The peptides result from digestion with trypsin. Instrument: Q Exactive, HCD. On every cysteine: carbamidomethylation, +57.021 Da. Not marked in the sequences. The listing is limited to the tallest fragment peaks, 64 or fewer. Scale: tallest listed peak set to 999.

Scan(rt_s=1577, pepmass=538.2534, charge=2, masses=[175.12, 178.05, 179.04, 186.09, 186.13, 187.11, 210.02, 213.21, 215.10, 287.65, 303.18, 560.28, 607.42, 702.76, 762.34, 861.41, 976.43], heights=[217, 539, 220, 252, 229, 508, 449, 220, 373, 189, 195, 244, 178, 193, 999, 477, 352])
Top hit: VDVSDQEQR
Assignment confidence: near certain, 99%
Runners-up: n/a
Mods: none; Molecular formula: C42H70N14O19; Calculated monoisotopic mass: 1074.4942 Da; Precursor error: -1.8 ppm; Matched intensity: 58%; Observed mass: 1074.492 Da; Order taken from the database: S4-D5, Q6-E7
Identified fragments:
y1	175.12
a2	187.11
b2	215.10
y2	303.18
y4	560.28
y6	762.34
y7	861.41
y8	976.43